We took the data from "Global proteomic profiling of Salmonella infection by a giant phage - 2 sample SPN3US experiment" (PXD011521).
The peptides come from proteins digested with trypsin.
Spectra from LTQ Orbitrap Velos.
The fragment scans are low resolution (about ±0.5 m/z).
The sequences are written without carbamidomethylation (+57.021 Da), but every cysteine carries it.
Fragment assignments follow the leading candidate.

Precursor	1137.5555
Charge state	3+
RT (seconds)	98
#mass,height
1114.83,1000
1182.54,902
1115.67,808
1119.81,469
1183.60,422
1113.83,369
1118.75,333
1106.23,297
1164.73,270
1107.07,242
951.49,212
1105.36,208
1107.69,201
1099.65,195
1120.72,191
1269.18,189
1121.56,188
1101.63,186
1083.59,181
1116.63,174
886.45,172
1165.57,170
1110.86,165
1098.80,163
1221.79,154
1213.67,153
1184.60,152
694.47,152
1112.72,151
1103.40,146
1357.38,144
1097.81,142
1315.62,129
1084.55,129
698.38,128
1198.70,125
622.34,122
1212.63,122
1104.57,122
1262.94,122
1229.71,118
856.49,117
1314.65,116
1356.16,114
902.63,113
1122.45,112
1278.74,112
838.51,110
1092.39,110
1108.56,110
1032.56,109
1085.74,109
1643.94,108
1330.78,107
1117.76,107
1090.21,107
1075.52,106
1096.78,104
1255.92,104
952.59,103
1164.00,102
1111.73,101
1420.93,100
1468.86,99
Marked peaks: 622.34 (y5), 886.45 (y7 +TY), 1314.65 (y11), 1114.83 (y19²⁺), 1221.79 (y21²⁺ +NV), 1357.38 (y24²⁺ +GTL), 698.38 (b7), 856.49 (b9 +GT), 1083.59 (b11 +LN), 1182.54 (b12 +V), 1468.86 (b27²⁺), 838.51 (b9-H2O), 951.49 (b10-H2O), 1099.65 (y9 or b21²⁺), 1164.73 (y20²⁺ or b12-H2O), 1213.67 (y10 or b23²⁺), 952.59 (b10-H2O 13C), 1084.55 (b11 13C), 1183.60 (b12 13C)
Peptide: AVVEGLEGTLNVPVSDTVNW(+15.99)TNNVTYM(+15.99)LQSK
Probability correct: 20%
Close rivals: AVVEGLEGTLNVP(+15.99)VSDTVNWTNNVTYM(+15.99)LQSK (prob. 15%); other (prob. 65%)